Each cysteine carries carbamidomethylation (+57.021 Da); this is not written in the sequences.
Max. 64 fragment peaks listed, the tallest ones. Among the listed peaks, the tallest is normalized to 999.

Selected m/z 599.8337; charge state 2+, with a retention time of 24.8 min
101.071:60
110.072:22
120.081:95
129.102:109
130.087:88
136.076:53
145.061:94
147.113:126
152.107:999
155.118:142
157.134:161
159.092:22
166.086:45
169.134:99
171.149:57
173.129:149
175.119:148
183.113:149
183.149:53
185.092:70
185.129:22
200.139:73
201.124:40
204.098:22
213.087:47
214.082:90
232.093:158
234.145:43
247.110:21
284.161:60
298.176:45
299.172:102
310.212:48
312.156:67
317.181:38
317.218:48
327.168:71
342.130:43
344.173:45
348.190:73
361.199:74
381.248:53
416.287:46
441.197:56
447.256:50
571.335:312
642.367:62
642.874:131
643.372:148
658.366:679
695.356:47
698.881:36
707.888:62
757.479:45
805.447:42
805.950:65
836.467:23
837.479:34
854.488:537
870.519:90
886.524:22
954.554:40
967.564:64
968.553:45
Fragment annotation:
- 145.061: b2
- 159.092: imm. W
- 175.119: y1
- 204.098: a3
- 214.082: b3-H2O
- 232.093: b3
- 298.176: internal-SPI
- 327.168: b4-H2O
- 344.173: y2-NH3
- 361.199: y2
- 571.335: y4
- 658.366: y5
- 854.488: y6
- 967.564: y7
Best hit: SGSIK[+68.0262]SPIWR, 99%
Mods: crotonylation on K5
Calculated monoisotopic mass: 1197.6506 Da
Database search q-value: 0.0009
Protein match: Large ribosomal subunit protein uL4 (rplD, P60725)
Residues: 70-79
Residues whose order the peaks leave open: S1-G2, P7-I8

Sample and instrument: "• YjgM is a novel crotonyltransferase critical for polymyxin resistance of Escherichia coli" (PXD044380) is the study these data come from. Sampled organism(s): Escherichia coli. Recorded for this sample: material: whole-cell protein; genotype: wild type; extract: crotonyl-lysine peptide enrichment. The enzyme used for digestion was trypsin. Spectra from Q Exactive, fragmentation method HCD.